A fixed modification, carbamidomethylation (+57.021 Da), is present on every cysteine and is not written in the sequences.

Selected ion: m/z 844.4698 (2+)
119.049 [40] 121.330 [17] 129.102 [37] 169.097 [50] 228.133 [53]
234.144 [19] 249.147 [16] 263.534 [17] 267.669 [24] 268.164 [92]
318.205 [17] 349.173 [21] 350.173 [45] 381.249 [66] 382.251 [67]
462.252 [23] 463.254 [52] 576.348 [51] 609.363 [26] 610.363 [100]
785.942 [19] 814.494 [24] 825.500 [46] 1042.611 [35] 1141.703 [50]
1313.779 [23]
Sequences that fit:
#1 VQM[Oxidation]ATVDIVDIAGLVK: 0.90
Formula: C74H130N18O24S; Error: +1.4 ppm; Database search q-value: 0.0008; From protein: Ribosome-binding ATPase YchF (ychF, A0A1J7BSA8); Protein positions: 61-76; Residues the ladder does not order: V1-Q2, A4-T5, D7-I8, V9-K16
Ion assignments:
m/z 129.102: y1-H2O
m/z 228.133: b2
m/z 785.942: y15-H2O++
m/z 814.494: y8
m/z 1042.611: y10
m/z 1141.703: y11
m/z 1313.779: y13

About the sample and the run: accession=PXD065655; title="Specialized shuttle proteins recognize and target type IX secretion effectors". This sample is of Flavobacterium johnsoniae origin. Experimental condition: strain: CJ1827 (streptomycin-resistant derivative of ATCC 17061); material: cell lysate; medium: Casitone Yeast Extract (CYE); extract: anti-GFP co-immunoprecipitation after DSSO cross-linking. enzyme=trypsin. Spectra from Q Exactive Plus. Fragment m/z values are singly charged equivalents where a charge could be assigned, and as recorded otherwise.